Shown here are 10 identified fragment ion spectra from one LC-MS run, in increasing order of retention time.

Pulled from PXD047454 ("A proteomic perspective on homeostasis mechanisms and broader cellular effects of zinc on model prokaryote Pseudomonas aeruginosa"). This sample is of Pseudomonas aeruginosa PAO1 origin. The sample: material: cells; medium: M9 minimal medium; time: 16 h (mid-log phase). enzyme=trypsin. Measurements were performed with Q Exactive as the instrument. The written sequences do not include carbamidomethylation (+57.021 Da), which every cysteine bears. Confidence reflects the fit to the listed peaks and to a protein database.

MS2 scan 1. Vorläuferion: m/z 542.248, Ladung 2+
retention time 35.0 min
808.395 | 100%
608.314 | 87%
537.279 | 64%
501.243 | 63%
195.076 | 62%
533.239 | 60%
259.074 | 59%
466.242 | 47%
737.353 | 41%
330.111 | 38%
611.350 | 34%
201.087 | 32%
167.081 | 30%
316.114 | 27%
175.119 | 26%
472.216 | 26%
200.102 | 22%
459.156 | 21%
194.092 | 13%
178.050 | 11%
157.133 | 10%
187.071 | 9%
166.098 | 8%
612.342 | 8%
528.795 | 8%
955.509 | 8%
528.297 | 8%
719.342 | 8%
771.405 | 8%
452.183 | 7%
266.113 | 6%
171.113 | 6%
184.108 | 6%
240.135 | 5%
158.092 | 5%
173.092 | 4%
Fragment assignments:
y1 175.119
y4 466.242
y5 537.279
y6 608.314
y7 737.353
y8 808.395
y1-NH3 158.092
y7-H2O 719.342
b2-NH3 259.074
b3-NH3 330.111
b4-NH3 459.156
precursor-H2O++ 533.239
int AE-CO 173.092
int AAG 200.102
int AE 201.087
Best hit: QM(+15.99)AEAAGFSR - confident
Share of listed intensity explained: 63%

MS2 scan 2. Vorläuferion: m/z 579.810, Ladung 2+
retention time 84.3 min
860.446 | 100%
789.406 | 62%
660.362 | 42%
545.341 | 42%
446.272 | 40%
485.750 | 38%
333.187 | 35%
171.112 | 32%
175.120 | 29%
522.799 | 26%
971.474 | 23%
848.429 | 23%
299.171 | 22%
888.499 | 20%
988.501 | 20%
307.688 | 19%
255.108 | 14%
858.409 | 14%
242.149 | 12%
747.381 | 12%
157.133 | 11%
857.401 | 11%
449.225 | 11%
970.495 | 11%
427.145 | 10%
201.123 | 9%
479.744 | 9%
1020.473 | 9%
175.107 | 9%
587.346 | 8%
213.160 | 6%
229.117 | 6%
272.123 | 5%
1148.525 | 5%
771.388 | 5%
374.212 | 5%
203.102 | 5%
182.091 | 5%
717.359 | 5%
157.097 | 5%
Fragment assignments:
y1 175.120
y3 333.187
y4 446.272
y5 545.341
y6 660.362
y7 789.406
y8 860.446
y9 988.501
b2 171.112
b3 299.171
y7-H2O 771.388
y9-H2O 970.495
y9-NH3 971.474
y9-H2O++ 485.750
int VI 213.160
int LQ 242.149
Best hit: GLQAEDVIASR - confident
Share of listed intensity explained: 67%

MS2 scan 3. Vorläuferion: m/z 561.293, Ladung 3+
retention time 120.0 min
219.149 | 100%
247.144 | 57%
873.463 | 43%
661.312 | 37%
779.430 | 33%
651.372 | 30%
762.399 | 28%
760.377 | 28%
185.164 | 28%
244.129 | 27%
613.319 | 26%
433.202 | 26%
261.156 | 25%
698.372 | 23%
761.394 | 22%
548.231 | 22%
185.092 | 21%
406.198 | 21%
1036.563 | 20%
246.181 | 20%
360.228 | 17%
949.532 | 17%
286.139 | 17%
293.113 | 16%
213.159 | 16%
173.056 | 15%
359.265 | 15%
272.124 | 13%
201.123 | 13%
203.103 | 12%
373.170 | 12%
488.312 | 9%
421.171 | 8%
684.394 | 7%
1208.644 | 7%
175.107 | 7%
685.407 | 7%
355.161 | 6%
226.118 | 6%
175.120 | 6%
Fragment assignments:
y2 246.181
y3 359.265
y4 488.312
y5 651.372
y6 779.430
y8 949.532
y9 1036.563
y11 1208.644
b2 173.056
b3 272.124
b4 373.170
y6-NH3 762.399
b4-H2O 355.161
a3 244.129
int YEI 406.198
int QYE 421.171
Best hit: DGVTTTASGLQYEIVK - confident
Share of listed intensity explained: 33%
Probable second peptide in the scan: FVLVLDGDNK (2+, m/z 560.31): b2 247.144, y2 261.156, b3 360.228, y4 433.202, y5 548.231, y6 661.312, y8 873.463

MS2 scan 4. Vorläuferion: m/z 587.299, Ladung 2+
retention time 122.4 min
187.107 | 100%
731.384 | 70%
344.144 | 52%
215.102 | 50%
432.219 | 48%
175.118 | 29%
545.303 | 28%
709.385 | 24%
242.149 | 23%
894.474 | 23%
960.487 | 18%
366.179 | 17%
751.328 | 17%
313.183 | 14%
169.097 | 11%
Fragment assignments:
y1 175.118
y4 432.219
y5 545.303
y6 731.384
b2 215.102
b3 344.144
a2 187.107
Best hit: DVEVWIAEGR - confident
Share of listed intensity explained: 72%

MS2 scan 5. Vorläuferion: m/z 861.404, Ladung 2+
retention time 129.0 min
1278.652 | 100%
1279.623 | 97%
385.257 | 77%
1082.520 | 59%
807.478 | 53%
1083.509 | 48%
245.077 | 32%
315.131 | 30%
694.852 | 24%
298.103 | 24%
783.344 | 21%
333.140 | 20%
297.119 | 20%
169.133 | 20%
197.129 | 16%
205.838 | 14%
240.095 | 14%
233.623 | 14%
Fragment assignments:
y6 783.344
y8 1082.520
y10 1278.652
b2 245.077
y11-H2O++ 694.852
b3-H2O 298.103
int DAQ 315.131
Best hit: EDAQPVWLEEYQSK - fairly confident
Share of listed intensity explained: 43%

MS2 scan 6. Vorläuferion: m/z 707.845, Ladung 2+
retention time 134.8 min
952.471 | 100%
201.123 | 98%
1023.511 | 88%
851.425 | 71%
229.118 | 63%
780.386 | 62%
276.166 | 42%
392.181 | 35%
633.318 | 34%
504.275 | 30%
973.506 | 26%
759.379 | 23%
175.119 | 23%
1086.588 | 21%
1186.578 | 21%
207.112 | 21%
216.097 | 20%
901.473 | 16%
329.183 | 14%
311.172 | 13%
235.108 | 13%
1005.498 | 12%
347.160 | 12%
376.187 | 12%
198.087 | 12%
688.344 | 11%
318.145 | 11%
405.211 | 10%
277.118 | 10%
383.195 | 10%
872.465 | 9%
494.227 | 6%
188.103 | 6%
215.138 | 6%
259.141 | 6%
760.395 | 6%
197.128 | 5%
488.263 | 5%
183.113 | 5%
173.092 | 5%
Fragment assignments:
y1 175.119
y2 276.166
y3 405.211
y4 504.275
y5 633.318
y6 780.386
y7 851.425
y8 952.471
y9 1023.511
y10 1186.578
b2 229.118
b3 392.181
y2-NH3 259.141
y9-H2O 1005.498
a2 201.123
int AT 173.092
int YA-CO 207.112
int YA 235.108
int FE 277.118
int FEV 376.187
Best hit: DLYATAFEVETR - confident
Share of listed intensity explained: 76%
Probable second peptide in the scan: NTILTLAAEHGFK (2+, m/z 707.89): b2 216.097, b3 329.183, y4 488.263, y6 688.344, y7 759.379, y8 872.465, y9 973.506, y10 1086.588

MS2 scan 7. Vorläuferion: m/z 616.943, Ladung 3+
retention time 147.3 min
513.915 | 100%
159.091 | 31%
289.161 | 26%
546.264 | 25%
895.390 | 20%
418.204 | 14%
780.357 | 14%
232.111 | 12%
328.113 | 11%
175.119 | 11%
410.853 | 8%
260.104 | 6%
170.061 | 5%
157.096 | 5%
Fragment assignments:
y1 175.119
y3 289.161
y4 418.204
y5 546.264
y7 780.357
y8 895.390
int PDD 328.113
imm. W 159.091
Best hit: GPDDLQAAWDYAQEGGR - fairly confident
Share of listed intensity explained: 53%

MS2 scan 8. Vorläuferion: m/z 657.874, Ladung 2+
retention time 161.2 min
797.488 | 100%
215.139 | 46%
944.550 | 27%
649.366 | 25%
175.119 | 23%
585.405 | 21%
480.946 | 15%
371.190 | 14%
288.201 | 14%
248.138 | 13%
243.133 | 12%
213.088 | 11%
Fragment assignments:
y1 175.119
y5 585.405
y7 797.488
y8 944.550
b2 243.133
b3 371.190
a2 215.139
int PD 213.088
Best hit: IEQFPDLLIAR - confident
Share of listed intensity explained: 79%

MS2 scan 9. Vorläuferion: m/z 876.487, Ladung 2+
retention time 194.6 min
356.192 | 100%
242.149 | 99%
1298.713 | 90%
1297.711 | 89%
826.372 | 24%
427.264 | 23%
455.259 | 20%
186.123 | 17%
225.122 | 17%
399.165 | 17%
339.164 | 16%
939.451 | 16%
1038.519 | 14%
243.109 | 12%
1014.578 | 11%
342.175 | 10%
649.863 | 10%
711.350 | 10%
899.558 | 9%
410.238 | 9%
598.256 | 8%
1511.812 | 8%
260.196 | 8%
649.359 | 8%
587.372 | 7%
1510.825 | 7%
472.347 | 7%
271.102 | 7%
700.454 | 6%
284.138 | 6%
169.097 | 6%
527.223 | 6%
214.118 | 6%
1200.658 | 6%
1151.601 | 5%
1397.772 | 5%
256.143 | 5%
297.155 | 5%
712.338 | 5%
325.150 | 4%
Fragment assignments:
y2 260.196
y4 472.347
y5 587.372
y6 700.454
y8 899.558
y9 1014.578
y10 1200.658
y11 1297.711
y11++ 649.359
y13 1510.825
b2 242.149
b3 356.192
b4 455.259
b2-NH3 225.122
b3-NH3 339.164
a4 427.264
int NV-CO 186.123
int NV 214.118
int QN 243.109
int PW-CO 256.143
int PW 284.138
int QNV 342.175
int PWD 399.165
int PWDQ 527.223
int PWDQA 598.256
y11++ isotope 649.863
y11 isotope 1298.713
Best hit: LQNVPWDQALDLVLK - confident
Share of listed intensity explained: 84%

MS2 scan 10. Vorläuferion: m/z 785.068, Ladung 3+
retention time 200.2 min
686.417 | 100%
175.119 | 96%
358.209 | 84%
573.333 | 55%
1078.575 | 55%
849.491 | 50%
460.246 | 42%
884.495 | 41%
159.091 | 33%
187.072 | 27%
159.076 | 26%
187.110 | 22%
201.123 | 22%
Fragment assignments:
y1 175.119
y4 460.246
y5 573.333
y6 686.417
y7 849.491
y9 1078.575
int LS 201.123
Best hit: QVDFLSVGSNDLTQYLLAVDR - fairly confident
Share of listed intensity explained: 64%